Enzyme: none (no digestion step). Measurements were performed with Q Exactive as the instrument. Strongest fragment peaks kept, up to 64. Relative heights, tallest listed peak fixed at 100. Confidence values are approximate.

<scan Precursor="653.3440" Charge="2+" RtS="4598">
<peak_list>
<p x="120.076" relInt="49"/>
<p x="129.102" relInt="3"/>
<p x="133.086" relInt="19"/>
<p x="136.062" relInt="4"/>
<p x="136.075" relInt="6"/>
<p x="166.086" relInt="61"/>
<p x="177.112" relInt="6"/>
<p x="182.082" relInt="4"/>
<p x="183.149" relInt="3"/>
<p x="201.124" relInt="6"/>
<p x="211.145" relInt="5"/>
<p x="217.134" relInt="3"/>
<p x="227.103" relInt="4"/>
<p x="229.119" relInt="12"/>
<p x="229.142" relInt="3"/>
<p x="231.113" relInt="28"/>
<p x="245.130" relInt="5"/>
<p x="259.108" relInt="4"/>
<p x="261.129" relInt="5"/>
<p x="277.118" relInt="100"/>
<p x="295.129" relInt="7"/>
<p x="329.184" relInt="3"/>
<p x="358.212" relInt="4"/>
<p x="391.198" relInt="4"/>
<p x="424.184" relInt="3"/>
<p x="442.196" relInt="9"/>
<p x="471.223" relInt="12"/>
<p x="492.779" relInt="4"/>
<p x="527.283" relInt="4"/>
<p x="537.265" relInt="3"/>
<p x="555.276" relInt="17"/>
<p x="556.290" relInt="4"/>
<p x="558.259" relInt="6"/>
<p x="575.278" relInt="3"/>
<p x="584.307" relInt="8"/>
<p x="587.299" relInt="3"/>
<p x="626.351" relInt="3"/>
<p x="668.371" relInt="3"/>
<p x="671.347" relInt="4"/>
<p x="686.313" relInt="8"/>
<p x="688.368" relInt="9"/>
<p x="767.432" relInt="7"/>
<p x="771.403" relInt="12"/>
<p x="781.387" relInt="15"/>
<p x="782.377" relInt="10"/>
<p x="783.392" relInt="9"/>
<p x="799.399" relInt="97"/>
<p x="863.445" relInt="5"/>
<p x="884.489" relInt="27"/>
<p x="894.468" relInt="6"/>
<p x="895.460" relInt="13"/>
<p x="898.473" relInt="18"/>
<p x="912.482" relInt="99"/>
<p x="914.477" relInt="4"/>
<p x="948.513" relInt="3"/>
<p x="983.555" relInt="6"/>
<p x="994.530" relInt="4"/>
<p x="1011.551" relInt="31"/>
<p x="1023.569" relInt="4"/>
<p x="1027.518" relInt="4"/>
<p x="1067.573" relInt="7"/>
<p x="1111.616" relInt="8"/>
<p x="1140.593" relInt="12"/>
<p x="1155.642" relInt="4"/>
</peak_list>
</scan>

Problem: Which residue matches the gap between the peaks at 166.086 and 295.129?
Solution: They sit 129.043 apart, and that matches glutamate (E) (residue mass 129.043).

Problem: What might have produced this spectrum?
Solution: LPFPESQLVEF
Confidence in the match: 99%
Other contenders: none

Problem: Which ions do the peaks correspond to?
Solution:
m/z 166.09: y1
m/z 183.15: a2
m/z 201.12: int. VE-28
m/z 211.15: b2
m/z 217.13: int. PF-28
m/z 227.10: int. PE
m/z 229.12: int. VE
m/z 245.13: int. PF
m/z 277.12: y2-18
m/z 295.13: y2
m/z 329.18: int. SQL
m/z 358.21: b3
m/z 442.20: int. PESQ
m/z 471.22: int. PFPE
m/z 555.28: int. PESQL
m/z 558.26: int. PFPES
m/z 584.31: b5
m/z 686.31: int. PFPESQ
m/z 771.40: a7
m/z 781.39: b7-18
m/z 782.38: b7-17
m/z 799.40: b7
m/z 884.49: a8
m/z 894.47: b8-18
m/z 895.46: b8-17
m/z 912.48: b8
m/z 983.56: a9
m/z 994.53: b9-17
m/z 1011.55: b9
m/z 1140.59: b10

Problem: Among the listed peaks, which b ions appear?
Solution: b2, b3, b5, b7, b8, b9 and b10.

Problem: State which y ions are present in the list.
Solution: y1 and y2.

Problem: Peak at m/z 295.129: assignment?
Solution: The ion observed at m/z 295.129 is y2. It represents the last 2 residues (EF), charge 1+.